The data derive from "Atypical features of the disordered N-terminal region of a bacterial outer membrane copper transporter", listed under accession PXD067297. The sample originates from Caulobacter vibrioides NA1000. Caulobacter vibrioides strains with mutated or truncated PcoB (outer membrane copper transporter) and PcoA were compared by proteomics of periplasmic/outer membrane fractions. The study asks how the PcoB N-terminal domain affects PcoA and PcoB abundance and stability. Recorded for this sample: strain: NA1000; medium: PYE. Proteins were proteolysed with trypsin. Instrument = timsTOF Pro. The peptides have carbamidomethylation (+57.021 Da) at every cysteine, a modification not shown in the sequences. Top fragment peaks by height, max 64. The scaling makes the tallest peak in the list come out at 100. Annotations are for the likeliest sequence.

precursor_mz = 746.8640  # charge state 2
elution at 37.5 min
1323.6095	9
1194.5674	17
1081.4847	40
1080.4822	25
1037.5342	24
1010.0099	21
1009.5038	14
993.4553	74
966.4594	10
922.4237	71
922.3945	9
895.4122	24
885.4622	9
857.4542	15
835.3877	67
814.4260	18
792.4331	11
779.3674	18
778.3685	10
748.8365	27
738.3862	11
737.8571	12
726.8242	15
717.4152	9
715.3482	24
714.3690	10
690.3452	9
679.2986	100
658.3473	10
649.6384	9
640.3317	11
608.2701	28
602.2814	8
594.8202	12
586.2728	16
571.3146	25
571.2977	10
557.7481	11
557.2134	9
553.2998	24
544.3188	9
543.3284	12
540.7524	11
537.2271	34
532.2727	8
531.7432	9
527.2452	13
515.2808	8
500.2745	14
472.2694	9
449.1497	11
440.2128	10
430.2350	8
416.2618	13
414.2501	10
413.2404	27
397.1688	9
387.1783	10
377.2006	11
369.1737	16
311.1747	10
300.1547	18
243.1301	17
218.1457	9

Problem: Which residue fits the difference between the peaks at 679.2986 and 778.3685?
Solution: Peak-to-peak difference 99.0699; matches valine (V), residue mass 99.0684.

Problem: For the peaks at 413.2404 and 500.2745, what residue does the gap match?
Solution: gap=87.0341; residue=serine (S); residue mass=87.0320

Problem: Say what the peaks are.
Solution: 679.2986 y6, 993.4553 y10, 922.4237 y9, 835.3877 y8, 537.2271 y4, 608.2701 y5, 413.2404 b4, 571.3146 b6, 1080.4822 y11, 553.2998 b6-H2O, 715.3482 b8, 814.4260 b9, 300.1547 b3, 500.2745 b5, 737.8571 p-H2O(2+), 640.3317 b7-H2O, 377.2006 y3, 540.7524 y11(2+), 778.3685 y7, 658.3473 b7, 885.4622 b10, 531.7432 y11-H2O(2+)

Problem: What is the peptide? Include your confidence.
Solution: GLELSASGVAACMAR
Reliability: firm

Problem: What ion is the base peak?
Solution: Peak m/z 679.2986 -> y6: the last 6 residues (AACMAR), charge 1+.

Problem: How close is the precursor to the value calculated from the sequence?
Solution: Computed m/z 746.8660, giving -2.6 ppm error.

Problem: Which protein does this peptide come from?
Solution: Methyltransferase (CCNA_00558, A0A0H3C502), residues 46 to 60.